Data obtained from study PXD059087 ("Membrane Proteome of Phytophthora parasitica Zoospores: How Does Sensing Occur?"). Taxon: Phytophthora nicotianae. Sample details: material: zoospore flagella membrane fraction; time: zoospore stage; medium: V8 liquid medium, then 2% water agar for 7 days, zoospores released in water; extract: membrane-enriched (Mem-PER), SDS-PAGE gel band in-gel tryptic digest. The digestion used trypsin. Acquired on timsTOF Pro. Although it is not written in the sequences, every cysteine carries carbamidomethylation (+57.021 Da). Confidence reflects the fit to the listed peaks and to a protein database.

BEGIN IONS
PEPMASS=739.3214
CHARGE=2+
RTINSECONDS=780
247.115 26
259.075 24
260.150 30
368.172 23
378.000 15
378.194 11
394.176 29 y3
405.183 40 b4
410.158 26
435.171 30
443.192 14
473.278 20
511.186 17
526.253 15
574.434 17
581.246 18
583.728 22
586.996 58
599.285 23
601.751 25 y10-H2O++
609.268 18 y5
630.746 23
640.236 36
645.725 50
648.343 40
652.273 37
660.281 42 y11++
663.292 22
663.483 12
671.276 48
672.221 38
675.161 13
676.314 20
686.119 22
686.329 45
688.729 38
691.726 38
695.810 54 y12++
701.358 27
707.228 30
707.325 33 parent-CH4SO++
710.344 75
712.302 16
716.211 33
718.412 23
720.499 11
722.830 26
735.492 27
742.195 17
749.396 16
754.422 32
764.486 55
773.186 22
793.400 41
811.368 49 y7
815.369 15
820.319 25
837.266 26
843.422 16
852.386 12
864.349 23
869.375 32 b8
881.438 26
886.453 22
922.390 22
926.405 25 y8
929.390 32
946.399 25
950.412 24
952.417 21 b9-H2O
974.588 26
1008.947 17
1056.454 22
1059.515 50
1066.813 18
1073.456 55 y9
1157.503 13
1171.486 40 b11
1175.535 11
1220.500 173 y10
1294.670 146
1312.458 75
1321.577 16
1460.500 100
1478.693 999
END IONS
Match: SAVM[+15.9949]FDTTTNSCK
Conf.: 99%
Modifications: oxidation on M4 | Backbone bonds with an ion: 9 of 12 | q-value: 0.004 | Precursor neutral mass: 1476.628 Da | Termini: one end was not made by the enzyme | Order not fixed by the main ion series: T9-N10, C12-K13